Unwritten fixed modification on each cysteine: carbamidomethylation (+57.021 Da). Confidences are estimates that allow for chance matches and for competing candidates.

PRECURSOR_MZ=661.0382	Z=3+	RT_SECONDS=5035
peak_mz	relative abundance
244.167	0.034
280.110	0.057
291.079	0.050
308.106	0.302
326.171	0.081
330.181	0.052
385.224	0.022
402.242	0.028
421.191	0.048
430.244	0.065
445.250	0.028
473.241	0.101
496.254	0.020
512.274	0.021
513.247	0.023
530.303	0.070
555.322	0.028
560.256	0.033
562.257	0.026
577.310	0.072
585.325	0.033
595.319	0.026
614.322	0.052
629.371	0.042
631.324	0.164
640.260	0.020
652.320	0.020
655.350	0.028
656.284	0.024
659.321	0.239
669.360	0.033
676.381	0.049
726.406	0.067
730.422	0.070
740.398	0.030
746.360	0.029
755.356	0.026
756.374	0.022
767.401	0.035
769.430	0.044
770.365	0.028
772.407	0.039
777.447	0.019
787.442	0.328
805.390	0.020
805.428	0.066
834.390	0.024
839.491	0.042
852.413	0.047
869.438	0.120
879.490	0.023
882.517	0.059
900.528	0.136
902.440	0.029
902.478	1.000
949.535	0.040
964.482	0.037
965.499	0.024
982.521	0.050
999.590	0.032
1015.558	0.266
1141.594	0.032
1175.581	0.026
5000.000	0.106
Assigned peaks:
385.224  y3-NH3
402.242  y3
530.303  y4
555.322  b5
629.371  y5
652.320  b6-NH3
669.360  b6
730.422  y6
740.398  b7
769.430  y7-H2O
787.442  y7
852.413  b8-NH3
869.438  b8
882.517  y8-H2O
900.528  y8
965.499  b9-NH3
982.521  b9
999.590  y9
Assignment: LVDNLNAEIVLGTVQNIR [confident]
Modifications: none
Mass error: -3.8 ppm
Explained intensity: 25%
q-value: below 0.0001
Neutral mass: 1980.093 Da

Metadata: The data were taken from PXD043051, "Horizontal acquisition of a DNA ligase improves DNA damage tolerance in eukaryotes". organism=Adineta vaga. Sample details: material: whole animal soluble protein extract. Protein cleavage by trypsin. These spectra were measured on timsTOF Pro.